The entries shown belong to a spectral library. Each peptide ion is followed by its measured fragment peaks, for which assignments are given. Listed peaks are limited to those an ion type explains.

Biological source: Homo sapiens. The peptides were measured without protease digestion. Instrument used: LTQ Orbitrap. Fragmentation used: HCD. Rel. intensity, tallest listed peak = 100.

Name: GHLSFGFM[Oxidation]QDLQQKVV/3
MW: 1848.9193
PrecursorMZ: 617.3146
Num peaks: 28
110.071 15 immonium H
118.086 23 y1
120.080 63 immonium F
195.087 43 b2
217.154 15 y2
308.171 29 b3
345.249 17 y3
357.175 12 internal-QDL
391.126 11 internal-M[Oxidation]QD
395.202 14 b4
447.201 15 b8++
473.306 10 y4
485.237 16 internal-QDLQ
524.260 14 b5-H2O
542.272 12 b5
568.743 13 b10++
581.280 9 b6-H2O
599.291 41 b6
601.363 9 y5
718.367 24 a7
728.352 15 b7-H2O
746.360 100 b7
829.398 10 b8-CH4SO
866.924 9 b15++
893.392 28 b8
1136.477 25 b10
1249.563 22 b11
1377.627 18 b12
Probability correct: 99%

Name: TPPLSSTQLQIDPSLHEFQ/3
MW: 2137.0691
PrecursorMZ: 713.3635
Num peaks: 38
110.071 10 immonium H
120.080 16 immonium F
130.049 14 y1-NH3
147.076 16 y1
171.112 16 a2
199.107 16 b2
201.122 7 internal-LS
242.149 21 internal-QL
267.107 11 internal-HE
294.142 6 y2
308.196 10 internal-PPL
395.228 7 internal-PPLS
409.243 6 b4
429.209 24 y7++
435.234 14 internal-PSLH
496.275 8 b5
560.245 28 y4
564.275 27 internal-PSLHE
565.293 11 b6-H2O
583.305 8 b6
666.346 12 b7-H2O
673.325 7 y5
684.351 10 b7
711.343 31 internal-PSLHEF
760.358 10 y6
794.400 24 b8-H2O
812.411 80 b8
839.403 10 y7-H2O
840.387 7 y7-NH3
857.411 100 y7
907.483 7 b9-H2O
908.475 7 b9-NH3
925.493 22 b9
972.439 39 y8
1053.555 22 b10
1085.519 32 y9
1196.556 8 y10-NH3
1213.583 7 y10
Probability correct: 99%

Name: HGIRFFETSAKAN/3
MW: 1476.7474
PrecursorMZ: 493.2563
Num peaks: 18
110.071 100 immonium H
120.080 32 immonium F
133.060 51 y1
187.070 27 y2-NH3
195.087 16 b2
204.097 23 y2
444.227 23 b7++
487.579 41 prec-NH3+++
529.263 37 b9-H2O++
538.267 43 b9++
564.780 35 b10-H2O++
573.786 22 b10++
662.335 16 y12-NH3++
670.849 25 y12++
673.351 11 b12++
1057.514 11 b9-H2O
1118.570 16 a10
1146.562 17 b10
Probability correct: 99%

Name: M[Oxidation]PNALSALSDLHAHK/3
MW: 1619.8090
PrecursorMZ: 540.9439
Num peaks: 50
110.071 22 immonium H
129.102 32 y1-H2O
130.086 11 y1-NH3
147.112 18 y1
157.133 9 internal-AL-CO
181.096 22 b2-CH4SO
185.128 8 internal-AL
186.087 9 internal-NA
209.102 12 internal-HA
212.102 12 internal-PN
245.094 17 b2
266.160 15 y2-H2O
283.139 17 internal-PNA
284.171 19 y2
299.170 8 internal-NAL
303.178 14 y5++
342.109 8 b3-NH3
355.207 23 y3
395.201 8 y7-H2O++
396.224 9 internal-PNAL
404.207 25 y7++
430.173 18 b4
460.749 23 y8++
474.256 8 y4-H2O
491.929 12 y14+++
492.266 34 y4
496.267 21 y9++
519.609 29 prec-CH4SO+++
519.943 31 prec-CH4SO+++ iso1
530.777 8 y10-H2O++
534.938 9 prec-H2O+++
543.259 11 b5
566.293 9 b6-CH4SO
596.326 9 y11++
605.350 21 y5
612.279 15 b6-H2O
630.289 10 b6
631.841 11 y12++
637.328 39 b7-CH4SO
683.313 20 b7-H2O
688.861 9 y13++
701.327 20 b7
720.376 27 y6
737.391 11 y14++
737.895 14 y14++ iso1
789.398 20 y7-H2O
807.408 100 y7
920.491 22 y8
991.531 12 y9
1078.561 25 y10
Probability correct: 99%

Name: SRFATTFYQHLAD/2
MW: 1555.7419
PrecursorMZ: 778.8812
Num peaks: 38
110.071 75 immonium H
120.080 9 immonium F
136.075 29 immonium Y
157.133 3 internal-LA-CO
185.128 4 internal-LA
223.154 7 internal-HL-CO
227.112 5 b2-NH3
244.139 3 b2
251.149 14 internal-HL
266.123 2 internal-QH
292.128 6 internal-YQ
304.176 3 internal-RF
318.163 2 y3
397.201 2 b7-H2O++
406.207 3 b7++
429.185 2 internal-YQH
455.223 13 y4
462.245 2 b4
487.737 4 b8++
565.271 2 y5-H2O
583.283 2 y5
611.288 3 b10-H2O++
611.789 6 b10-NH3++
620.296 44 b10++
646.327 3 b6-H2O
668.329 2 b11-NH3++
676.838 21 b11++
703.352 2 b12-H2O++
712.358 11 b12++
746.347 2 y6
769.867 4 prec-H2O++
783.409 5 a7
811.407 24 b7
946.475 9 a8
974.469 22 b8
1074.532 21 a9
1102.527 100 b9
1239.582 9 b10
Probability correct: 99%